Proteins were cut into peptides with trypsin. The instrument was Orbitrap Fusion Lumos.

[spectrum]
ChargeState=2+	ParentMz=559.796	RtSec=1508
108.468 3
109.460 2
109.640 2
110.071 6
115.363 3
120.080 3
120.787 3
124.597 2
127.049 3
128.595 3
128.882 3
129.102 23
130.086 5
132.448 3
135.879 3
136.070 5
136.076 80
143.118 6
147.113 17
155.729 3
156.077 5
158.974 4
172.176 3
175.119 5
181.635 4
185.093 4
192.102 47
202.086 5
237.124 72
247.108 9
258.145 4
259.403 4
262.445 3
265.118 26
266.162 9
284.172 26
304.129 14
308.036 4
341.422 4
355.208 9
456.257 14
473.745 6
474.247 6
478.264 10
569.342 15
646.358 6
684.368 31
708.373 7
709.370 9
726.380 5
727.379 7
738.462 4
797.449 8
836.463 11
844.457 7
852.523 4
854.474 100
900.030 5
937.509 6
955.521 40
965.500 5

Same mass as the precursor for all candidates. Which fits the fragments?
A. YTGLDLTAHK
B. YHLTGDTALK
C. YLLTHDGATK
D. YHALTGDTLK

Choose A, YTGLDLTAHK. How many b and y ions does each candidate match? 11 for A, 3 for B, 3 for C and 3 for D.

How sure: 0.99
Fragment assignments: 147.11 = y1+; 284.17 = y2+; 355.21 = y3+; 456.26 = y4+; 569.34 = y5+; 684.37 = y6+; 797.45 = y7+; 854.47 = y8+; 955.52 = y9+; 478.26 = y9++; 265.12 = b2+; 129.10 = y1-H2O+; 130.09 = y1-NH3+; 266.16 = y2-H2O+; 836.46 = y8-H2O+; 937.51 = y9-H2O+; 247.11 = b2-H2O+; 304.13 = b3-H2O+; 237.12 = a2+; 110.07 = imm(H); 136.08 = imm(Y)